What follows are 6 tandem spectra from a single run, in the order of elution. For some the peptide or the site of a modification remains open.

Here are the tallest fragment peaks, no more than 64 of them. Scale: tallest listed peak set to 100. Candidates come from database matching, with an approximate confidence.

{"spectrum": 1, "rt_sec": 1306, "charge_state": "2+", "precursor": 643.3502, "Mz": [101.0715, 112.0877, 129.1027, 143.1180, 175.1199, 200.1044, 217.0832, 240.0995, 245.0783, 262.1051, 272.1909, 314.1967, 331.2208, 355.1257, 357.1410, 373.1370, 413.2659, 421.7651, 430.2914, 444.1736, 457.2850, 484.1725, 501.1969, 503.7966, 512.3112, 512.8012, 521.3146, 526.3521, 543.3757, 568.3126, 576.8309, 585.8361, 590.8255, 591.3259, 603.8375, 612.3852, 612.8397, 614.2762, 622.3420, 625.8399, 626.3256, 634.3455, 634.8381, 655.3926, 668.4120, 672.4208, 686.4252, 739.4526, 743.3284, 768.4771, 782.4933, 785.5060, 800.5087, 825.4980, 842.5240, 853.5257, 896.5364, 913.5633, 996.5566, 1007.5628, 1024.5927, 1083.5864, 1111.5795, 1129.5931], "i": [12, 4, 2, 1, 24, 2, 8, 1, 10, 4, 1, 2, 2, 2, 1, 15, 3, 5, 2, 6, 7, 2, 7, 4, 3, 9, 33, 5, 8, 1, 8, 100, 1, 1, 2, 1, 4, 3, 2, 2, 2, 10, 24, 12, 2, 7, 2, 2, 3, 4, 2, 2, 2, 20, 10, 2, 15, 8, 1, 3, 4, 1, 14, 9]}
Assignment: DEQAGIEIVRR, confident
PTMs: none | Monoisotopic mass: 1284.6786 Da | Mass error: +5.6 ppm | Cleavages seen: 10 of 10 | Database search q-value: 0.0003
Peak identities: 101.07 (imm Q); 112.09 (imm R-NH3); 175.12 (y1); 200.10 (QA internal); 217.08 (a2); 245.08 (b2); 314.20 (y2-NH3); 331.22 (y2); 355.13 (b3-H2O); 373.14 (b3); 413.27 (y3-NH3); 421.77 (y7^2); 430.29 (y3); 444.17 (b4); 457.29 (y8^2); 484.17 (b5-NH3); 501.20 (b5); 512.31 (y9-H2O^2); 512.80 (y9-NH3^2); 521.31 (y9^2); 526.35 (y4-NH3); 543.38 (y4); 576.83 (y10-H2O^2); 585.84 (y10^2); 614.28 (b6); 634.35 (precursor-H2O^2); 634.84 (precursor-NH3^2); 655.39 (y5-NH3); 672.42 (y5); 743.33 (b7); 768.48 (y6-NH3); 785.51 (y6); 825.50 (y7-NH3); 842.52 (y7); 896.54 (y8-NH3); 913.56 (y8); 1024.59 (y9-NH3); 1083.59 (a10); 1111.58 (b10)

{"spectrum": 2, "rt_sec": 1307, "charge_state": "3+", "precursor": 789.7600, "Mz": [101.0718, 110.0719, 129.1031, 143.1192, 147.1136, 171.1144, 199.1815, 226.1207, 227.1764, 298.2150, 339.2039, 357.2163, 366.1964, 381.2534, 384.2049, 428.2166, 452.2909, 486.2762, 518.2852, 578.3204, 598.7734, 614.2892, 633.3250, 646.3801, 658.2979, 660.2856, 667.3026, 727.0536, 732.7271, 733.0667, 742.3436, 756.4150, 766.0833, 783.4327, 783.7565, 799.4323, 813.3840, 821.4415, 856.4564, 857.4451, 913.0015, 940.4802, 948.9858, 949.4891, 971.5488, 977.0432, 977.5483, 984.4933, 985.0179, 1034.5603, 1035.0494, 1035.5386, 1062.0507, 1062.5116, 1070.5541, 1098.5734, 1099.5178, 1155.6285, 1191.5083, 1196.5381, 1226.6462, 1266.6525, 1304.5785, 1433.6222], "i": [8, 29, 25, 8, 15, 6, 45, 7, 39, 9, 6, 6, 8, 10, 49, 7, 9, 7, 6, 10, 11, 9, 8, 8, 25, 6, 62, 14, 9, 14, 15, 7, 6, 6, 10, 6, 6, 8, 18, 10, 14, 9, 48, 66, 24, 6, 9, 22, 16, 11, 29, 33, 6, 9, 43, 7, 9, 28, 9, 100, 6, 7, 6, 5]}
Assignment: LLATAPSDKADQPSPLDEELKK selected as M+1, probable
PTMs: none | Monoisotopic mass: 2365.2377 Da | Cleavages seen: 9 of 21 | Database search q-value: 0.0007
Peak identities: 101.07 (imm Q); 129.10 (y1-H2O); 147.11 (y1); 199.18 (a2); 227.18 (b2); 298.22 (b3); 357.22 (LATA internal); 381.25 (b4-H2O); 428.22 (PSDK internal); 452.29 (b5-H2O); 486.28 (y8^2); 578.32 (y10^2); 646.38 (y5); 783.76 (precursor-NH3^3); 799.43 (y14^2); 940.48 (y17-NH3^2); 948.99 (y17^2); 949.49 (y17^2 13C); 971.55 (y8); 984.49 (y18^2); 1070.55 (y20^2); 1155.63 (y10); 1266.65 (y11-NH3)

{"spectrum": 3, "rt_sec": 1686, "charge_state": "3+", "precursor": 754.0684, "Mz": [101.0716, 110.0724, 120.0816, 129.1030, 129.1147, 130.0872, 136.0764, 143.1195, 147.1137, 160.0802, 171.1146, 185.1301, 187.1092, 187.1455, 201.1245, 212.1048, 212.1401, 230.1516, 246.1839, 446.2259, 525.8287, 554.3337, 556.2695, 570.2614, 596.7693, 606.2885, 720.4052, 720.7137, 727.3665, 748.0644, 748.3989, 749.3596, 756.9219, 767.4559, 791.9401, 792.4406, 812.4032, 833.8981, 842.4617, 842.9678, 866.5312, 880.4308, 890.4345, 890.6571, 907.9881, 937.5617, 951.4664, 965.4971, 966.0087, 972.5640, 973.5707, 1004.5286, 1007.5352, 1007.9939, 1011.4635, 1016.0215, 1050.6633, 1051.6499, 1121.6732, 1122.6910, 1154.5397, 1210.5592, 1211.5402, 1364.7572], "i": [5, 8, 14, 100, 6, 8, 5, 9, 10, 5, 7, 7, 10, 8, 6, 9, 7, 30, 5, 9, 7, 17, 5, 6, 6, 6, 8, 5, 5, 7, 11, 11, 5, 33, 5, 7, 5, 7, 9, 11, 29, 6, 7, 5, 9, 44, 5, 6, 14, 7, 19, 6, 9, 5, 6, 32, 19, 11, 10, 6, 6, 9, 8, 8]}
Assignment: TKTDMTAFN[+0.9840]QALAVGRPPNVK, probable; TKTDMTAFNQ[+0.9840]ALAVGRPPNVK, unlikely
Positional isomers that this scan does not fully resolve.
PTMs: deamidation on N9 | Monoisotopic mass: 2259.1682 Da | Mass error: +6.7 ppm | Cleavages seen: 16 of 20 | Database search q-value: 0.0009
Peak identities (first sequence): 101.07 (imm Q); 120.08 (imm F); 129.10 (y1-H2O); 129.11 (imm R); 130.09 (y1-NH3); 143.12 (AV-CO internal); 147.11 (y1); 171.11 (AV internal); 185.13 (AL internal); 212.10 (PN internal); 212.14 (b2-H2O); 230.15 (b2); 246.18 (y2); 446.23 (b4); 525.83 (y10^2); 554.33 (y5); 570.26 (b10^2); 596.77 (b11-H2O^2); 748.06 (precursor-H2O^3); 748.40 (precursor-NH3^3); 749.36 (b7); 767.46 (y7); 791.94 (y15^2); 792.44 (y15^2 13C); 842.46 (y16^2); 842.97 (y16^2 13C); 866.53 (y8); 907.99 (y17^2); 937.56 (y9); 965.50 (y18^2); 1007.99 (b19^2); 1011.46 (b9); 1016.02 (y19^2); 1050.66 (y10); 1121.67 (y11); 1210.56 (b11); 1364.76 (y13)

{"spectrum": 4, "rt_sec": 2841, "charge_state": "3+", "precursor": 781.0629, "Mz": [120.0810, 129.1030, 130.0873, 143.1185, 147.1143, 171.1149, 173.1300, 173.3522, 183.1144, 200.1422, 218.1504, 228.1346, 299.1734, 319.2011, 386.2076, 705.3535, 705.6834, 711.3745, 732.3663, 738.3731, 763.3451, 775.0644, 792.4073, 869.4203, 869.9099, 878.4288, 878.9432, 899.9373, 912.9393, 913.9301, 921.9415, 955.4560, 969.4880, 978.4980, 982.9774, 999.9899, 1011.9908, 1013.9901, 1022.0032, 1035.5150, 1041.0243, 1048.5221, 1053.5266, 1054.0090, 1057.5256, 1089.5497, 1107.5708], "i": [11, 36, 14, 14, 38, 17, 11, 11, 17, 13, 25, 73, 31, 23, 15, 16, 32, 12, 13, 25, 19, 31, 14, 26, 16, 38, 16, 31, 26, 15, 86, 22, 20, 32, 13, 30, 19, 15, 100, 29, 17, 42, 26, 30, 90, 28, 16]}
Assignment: GAVASISGDNTGTINEVLTALTAK, carrying a potassium ion in place of a proton (+37.956 Da) at an undetermined site, possible
Peak identities: 129.10 (y1-H2O); 130.09 (y1-NH3); 143.12 (AV-CO internal); 147.11 (y1); 171.11 (AV internal); 200.14 (a3); 218.15 (y2); 228.13 (b3); 299.17 (b4); 319.20 (y3); 386.21 (b5); 705.35 (y21^3); 705.68 (y21^3 13C); 738.37 (y22^3); 775.06 (precursor-H2O^3); 792.41 (y15^2); 869.42 (y17-H2O^2); 869.91 (y17-NH3^2); 878.43 (y17^2); 912.94 (y18-H2O^2); 921.94 (y18^2); 955.46 (b11-H2O); 969.49 (y19-H2O^2); 978.50 (y19^2); 1022.00 (y20^2); 1048.52 (y21-H2O^2); 1057.53 (y21^2)

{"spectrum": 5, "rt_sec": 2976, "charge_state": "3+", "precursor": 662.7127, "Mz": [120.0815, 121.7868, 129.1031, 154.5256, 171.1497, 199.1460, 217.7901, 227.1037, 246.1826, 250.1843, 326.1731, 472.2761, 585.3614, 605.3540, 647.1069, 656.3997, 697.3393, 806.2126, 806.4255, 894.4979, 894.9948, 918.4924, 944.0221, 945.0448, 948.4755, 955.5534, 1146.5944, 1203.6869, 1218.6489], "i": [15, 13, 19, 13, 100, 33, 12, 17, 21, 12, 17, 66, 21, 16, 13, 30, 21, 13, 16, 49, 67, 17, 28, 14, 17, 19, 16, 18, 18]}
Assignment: VVEDQLVLLDAIALPEVK with a sodium ion in place of a proton (+21.982 Da) (unlocalised), probable
Peak identities: 129.10 (y1-H2O); 171.15 (a2); 199.15 (b2); 227.10 (PE internal); 246.18 (y2); 326.17 (PEV internal); 472.28 (y4); 585.36 (y5); 656.40 (y6); 894.50 (y16^2); 894.99 (y16^2 13C); 918.49 (b8); 944.02 (y17^2); 955.55 (y9); 1146.59 (b10)

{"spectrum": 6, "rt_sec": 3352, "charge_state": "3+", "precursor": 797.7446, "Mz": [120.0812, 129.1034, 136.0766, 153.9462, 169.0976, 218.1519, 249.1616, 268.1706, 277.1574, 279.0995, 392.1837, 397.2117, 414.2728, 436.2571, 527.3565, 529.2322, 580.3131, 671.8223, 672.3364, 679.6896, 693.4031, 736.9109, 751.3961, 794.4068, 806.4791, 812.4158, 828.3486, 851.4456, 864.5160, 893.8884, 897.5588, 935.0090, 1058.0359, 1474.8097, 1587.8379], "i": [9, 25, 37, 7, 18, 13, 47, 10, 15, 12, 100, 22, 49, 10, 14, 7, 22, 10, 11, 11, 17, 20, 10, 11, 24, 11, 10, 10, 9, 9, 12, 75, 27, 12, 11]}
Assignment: LYDMPALDPDEVLEQILPVAK with a sodium ion in place of a proton (+21.982 Da); the site is not settled, possible
Peak identities: 129.10 (y1-H2O); 136.08 (imm Y); 169.10 (PA internal); 218.15 (y2); 249.16 (a2); 277.16 (b2); 279.10 (YD internal); 392.18 (b3); 397.21 (PALD internal); 414.27 (y4); 527.36 (y5); 736.91 (y13^2); 794.41 (y14^2); 897.56 (y8); 935.01 (y17^2); 1058.04 (y19^2); 1587.84 (y14)

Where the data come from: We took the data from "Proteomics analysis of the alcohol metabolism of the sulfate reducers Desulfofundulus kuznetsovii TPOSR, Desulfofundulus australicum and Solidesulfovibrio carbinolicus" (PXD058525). Conditions of this sample: material: cells; genotype: wild type; treatment: electron donor: methanol; dose: 20 mM; medium: sulfate basal medium with cobalt and vitamin B12; time: mid-exponential phase. Proteolysis: trypsin. The measurements used Orbitrap Exploris 480 as the mass spectrometer and HCD for fragmentation.